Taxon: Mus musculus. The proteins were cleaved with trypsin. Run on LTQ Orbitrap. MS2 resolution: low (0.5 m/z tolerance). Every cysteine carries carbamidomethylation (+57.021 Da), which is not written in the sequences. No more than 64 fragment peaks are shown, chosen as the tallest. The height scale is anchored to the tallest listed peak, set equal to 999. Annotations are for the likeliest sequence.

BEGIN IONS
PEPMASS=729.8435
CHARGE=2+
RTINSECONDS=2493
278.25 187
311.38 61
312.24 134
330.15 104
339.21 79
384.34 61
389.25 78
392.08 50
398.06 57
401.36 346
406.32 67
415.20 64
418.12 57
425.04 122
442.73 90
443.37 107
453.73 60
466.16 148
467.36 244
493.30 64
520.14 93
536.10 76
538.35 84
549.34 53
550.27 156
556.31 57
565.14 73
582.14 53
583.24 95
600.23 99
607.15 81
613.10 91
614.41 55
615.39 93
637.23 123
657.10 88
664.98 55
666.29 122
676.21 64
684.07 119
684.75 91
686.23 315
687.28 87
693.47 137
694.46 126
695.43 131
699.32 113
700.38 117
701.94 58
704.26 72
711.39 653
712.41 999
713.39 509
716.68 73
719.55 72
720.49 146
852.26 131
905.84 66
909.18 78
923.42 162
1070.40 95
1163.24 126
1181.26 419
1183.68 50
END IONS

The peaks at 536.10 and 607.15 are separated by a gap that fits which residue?
Gap 71.05: alanine (A), residue mass 71.04.

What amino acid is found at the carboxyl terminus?
Arginine, written R.

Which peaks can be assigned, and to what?
| m/z | ion |
|---|---|
| 278.25 | y2 |
| 406.32 | y3 |
| 493.30 | y4 |
| 550.27 | y5 |
| 637.23 | y6 |
| 852.26 | y8 |
| 923.42 | y9 |
| 1070.40 | y10 |
| 1183.68 | y11 |
| 536.10 | b4 |
| 607.15 | b5 |
| 909.18 | b8 |
| 1181.26 | b11 |
| 676.21 | b6-H2O |
| 666.29 | a6 |

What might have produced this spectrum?
DCLFASQSGSQPR[Label:13C(6)]
Probability: 99%

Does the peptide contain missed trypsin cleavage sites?
The peptide contains none.